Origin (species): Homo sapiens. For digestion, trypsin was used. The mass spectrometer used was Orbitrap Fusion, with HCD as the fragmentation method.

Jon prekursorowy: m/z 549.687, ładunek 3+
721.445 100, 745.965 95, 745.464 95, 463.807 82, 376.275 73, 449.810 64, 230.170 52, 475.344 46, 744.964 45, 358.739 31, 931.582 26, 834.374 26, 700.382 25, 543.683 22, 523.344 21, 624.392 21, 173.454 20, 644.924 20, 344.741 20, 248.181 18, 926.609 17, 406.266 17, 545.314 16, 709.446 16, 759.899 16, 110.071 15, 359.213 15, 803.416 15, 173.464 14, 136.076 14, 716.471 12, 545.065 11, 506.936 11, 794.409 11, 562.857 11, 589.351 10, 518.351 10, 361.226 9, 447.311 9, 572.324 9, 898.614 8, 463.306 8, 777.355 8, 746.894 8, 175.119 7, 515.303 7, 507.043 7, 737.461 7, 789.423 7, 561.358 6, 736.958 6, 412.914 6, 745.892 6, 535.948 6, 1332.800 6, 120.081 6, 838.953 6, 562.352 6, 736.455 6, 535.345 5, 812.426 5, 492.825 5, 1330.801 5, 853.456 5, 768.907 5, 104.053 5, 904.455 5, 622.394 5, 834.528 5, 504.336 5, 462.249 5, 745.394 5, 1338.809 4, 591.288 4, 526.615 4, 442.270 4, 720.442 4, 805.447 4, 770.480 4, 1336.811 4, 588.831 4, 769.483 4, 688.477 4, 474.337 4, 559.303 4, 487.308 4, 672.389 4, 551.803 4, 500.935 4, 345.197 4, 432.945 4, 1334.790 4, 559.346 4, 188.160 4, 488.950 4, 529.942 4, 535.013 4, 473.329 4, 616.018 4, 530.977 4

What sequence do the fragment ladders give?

The precursor at m/z 549.687 with charge 3+ has a neutral mass of 1646.039 Da.

y series, C-terminal residue first, counted from water plus a proton (19.018):
y1 376.275: +357.257 = K(+229.16)
y2 523.344: +147.069 = F
y3 624.392: +101.048 = T
y4 721.445: +97.053 = P
y5 834.528: +113.083 = L/I
y6 931.582: +97.054 = P
The gap from the last y ion to the whole peptide (MH+) is 715.46, which corresponds to perhaps E + K(+229.16), after taking off the terminal +229.16 (order unknown)

b ladder, starting at 1.007 for a proton, read from the N-terminus:
b1 359.213: +358.206 = E with the terminal +229.16
b2 716.471: +357.258 = K(+229.16)
b4 926.609: +210.138 = perhaps L/I + P (order unknown)

The match is the peptide (tmt)-EK(tmt)PLPTFK(tmt). Its calculated mass is 1646.038 Da. The ladders do not distinguish L from I.

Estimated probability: 99%
Fragment assignments: 120.081 -> F immonium, 230.170 -> whole tag, 358.739 -> b2(2+), 359.213 -> b1, 361.226 -> y4(2+), 376.275 -> y1, 463.807 -> b4(2+), 523.344 -> y2, 543.683 -> prec-H2O(3+), 562.857 -> b6(2+), 624.392 -> y3, 644.924 -> y7(2+), 688.477 -> a2, 716.471 -> b2, 721.445 -> y4, 834.528 -> y5, 898.614 -> a4, 926.609 -> b4, 931.582 -> y6